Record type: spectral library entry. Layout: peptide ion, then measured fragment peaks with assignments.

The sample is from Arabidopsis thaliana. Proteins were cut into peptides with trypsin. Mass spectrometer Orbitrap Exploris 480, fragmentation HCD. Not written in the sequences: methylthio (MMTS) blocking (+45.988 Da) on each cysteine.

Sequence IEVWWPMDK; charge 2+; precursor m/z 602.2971
<peaks>
120.081 [2]
127.087 [5]
129.102 [4] [y1-H2O]
130.066 [2]
130.086 [2] [y1-NH3]
132.081 [1]
133.065 [1]
136.076 [4]
147.113 [4] [y1]
159.092 [17] [immonium W]
170.061 [1]
187.087 [3]
190.054 [1]
197.129 [2]
201.106 [2] [int(PM-CO)]
201.124 [3] [int(EV-CO)]
214.098 [2]
215.140 [46] [a2]
227.290 [4]
227.306 [2]
229.101 [2] [int(PM)]
229.119 [1] [int(EV)]
242.151 [1]
243.135 [67] [b2]
258.161 [6] [int(VW-CO)]
262.141 [17] [y2]
284.140 [1] [int(WP)]
286.156 [8] [int(VW)]
342.203 [8] [b3]
344.128 [11] [int(PMD)]
345.171 [4] [int(WW-CO)]
362.139 [3]
373.166 [4] [int(WW)]
393.181 [6] [y3]
415.197 [3] [int(EVW)]
470.220 [1] [int(WWP)]
472.225 [6] [y4-H2O]
490.234 [100] [y4]
500.287 [1] [a4]
528.283 [2] [b4]
530.209 [4] [int(WPMD)]
546.223 [1]
548.219 [1]
658.303 [6] [y5-H2O]
659.291 [4] [y5-NH3]
676.314 [34] [y5]
862.393 [16] [y6]
961.462 [18] [y7]
1072.493 [1] [y8-H2O]
1090.505 [8] [y8]
</peaks>
ID confidence: 0.99

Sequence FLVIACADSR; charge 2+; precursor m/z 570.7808
<peaks>
120.081 [66] [immonium F]
129.103 [6]
130.087 [2]
136.076 [4]
147.113 [5]
157.134 [2] [int(IA-CO)]
158.093 [3] [y1-NH3]
159.092 [3]
169.134 [6]
175.120 [8] [y1]
185.129 [3] [int(IA)]
185.166 [24] [int(LV-CO)]
187.072 [2] [int(AD)]
190.054 [8]
197.129 [3]
199.181 [3]
201.124 [2]
213.161 [14] [int(LV)]
215.140 [14]
227.296 [16]
233.166 [96] [a2]
234.124 [2]
243.135 [14]
244.166 [10]
245.126 [4] [y2-NH3]
251.035 [3]
261.161 [100] [b2]
262.151 [54] [y2]
284.197 [3] [int(VIA)]
300.156 [2]
315.207 [4]
332.198 [4]
337.152 [2]
342.203 [2]
356.220 [2]
359.168 [2] [y3-H2O]
360.152 [2] [y3-NH3]
360.229 [20] [b3]
377.178 [3] [y3]
407.107 [2] [int(ACAD)]
429.201 [4]
448.216 [4] [y4]
486.293 [2]
520.190 [2]
542.281 [5]
573.326 [2]
576.300 [3]
580.188 [2] [y5-NH3]
588.351 [4]
597.214 [29] [y5]
651.224 [3] [y6-NH3]
668.251 [86] [y6]
689.384 [3]
701.360 [2]
781.336 [97] [y7]
785.443 [7]
800.427 [2]
818.436 [2]
880.405 [86] [y8]
898.529 [8]
913.466 [2]
950.497 [2]
993.487 [6] [y9]
1027.569 [3]
</peaks>
ID confidence: 0.99

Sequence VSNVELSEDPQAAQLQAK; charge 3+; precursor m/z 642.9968
<peaks>
120.081 [7]
129.103 [18] [y1-H2O]
130.087 [8] [y1-NH3]
136.076 [11]
147.113 [16] [y1]
159.113 [10] [a2]
186.124 [15] [int(NV-CO)]
187.108 [13] [b2]
189.088 [9] [int(SE-CO)]
198.124 [11] [int(PQ-CO)]
199.072 [8] [int(SE-H2O)]
200.103 [12] [int(QA)]
201.124 [9] [y2-NH3]
202.083 [15] [int(SN)]
213.088 [7] [int(DP)]
214.119 [13] [int(NV)]
215.140 [9]
217.083 [15] [int(SE)]
218.151 [23] [y2]
226.119 [53] [int(PQ)]
227.296 [11]
229.119 [9] [int(VE)]
230.114 [10]
242.150 [7] [int(QL)]
244.166 [7]
271.142 [11] [int(QAA)]
283.141 [16] [b3-H2O]
297.157 [10] [int(PQA)]
301.151 [43] [b3]
312.156 [7]
328.199 [8] [y3-H2O]
329.182 [11] [y3-NH3]
332.110 [27] [int(SED)]
341.146 [8] [int(DPQ)]
342.203 [7] [int(VEL)]
343.162 [11] [int(NVE)]
346.209 [16] [y3]
372.226 [18] [a4]
400.220 [19] [b4]
412.184 [11] [int(DPQA)]
420.239 [6]
430.194 [18] [int(SNVE)]
445.194 [8] [int(LSED)]
459.294 [29] [y4]
469.261 [28] [y9-NH3^2]
477.773 [80] [y9^2]
512.284 [7]
529.263 [20] [b5]
543.278 [13]
570.327 [11] [y5-NH3]
587.352 [27] [y5]
625.322 [7] [b6-NH3]
639.271 [7]
658.390 [66] [y6]
729.428 [100] [y7]
795.357 [11]
840.462 [23] [y8-NH3]
857.485 [24] [y8]
858.499 [8]
919.504 [7]
954.539 [51] [y9]
973.450 [16] [b9]
1069.569 [10] [y10]
1285.643 [7] [y12]
</peaks>
ID confidence: 0.99

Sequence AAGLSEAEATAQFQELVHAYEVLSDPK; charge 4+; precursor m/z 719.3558
<peaks>
120.081 [53] [immonium F]
129.103 [15] [y1-H2O]
136.076 [19] [immonium Y]
143.082 [21] [b2]
143.118 [8]
145.098 [6]
147.113 [12] [y1]
152.058 [7]
155.082 [10]
200.104 [30] [b3]
201.088 [9] [int(EA)]
217.083 [8] [int(SE)]
226.156 [12] [y2-H2O]
227.288 [28]
227.304 [30]
228.135 [7]
244.166 [100] [y2]
272.124 [6] [int(AEA)]
276.135 [5] [int(QF)]
285.193 [13] [a4]
288.120 [8] [int(SEA)]
310.177 [6]
313.189 [10] [b4]
341.219 [17]
366.130 [5]
410.124 [8]
477.731 [6]
559.310 [9] [y5]
600.297 [5] [b7]
614.294 [7]
616.256 [6]
658.309 [6]
659.380 [5]
685.875 [6] [y12^2]
686.371 [7] [y12^2 M+1]
715.347 [8]
729.342 [12] [b8]
741.894 [8]
750.397 [6] [y13^2]
750.897 [9] [y13^2 M+1]
800.387 [7] [b9]
805.910 [14] [y14-NH3^2]
814.926 [10]
834.402 [5]
847.449 [15]
883.421 [14] [b10-H2O]
887.960 [12] [y15^2]
888.461 [20] [y15^2 M+1]
915.425 [10]
943.475 [12] [y16-NH3^2]
951.491 [7]
951.986 [12] [y16^2]
955.480 [7]
961.536 [5]
987.503 [10] [y17^2]
988.006 [14] [y17^2 M+1]
1021.525 [9] [y9]
1022.529 [10] [y9 M+1]
1073.547 [5] [y19^2]
1102.569 [6]
1129.564 [5] [y20-NH3^2]
1158.585 [19] [y10]
1257.643 [15] [y11]
1531.758 [7]
</peaks>
ID confidence: 0.99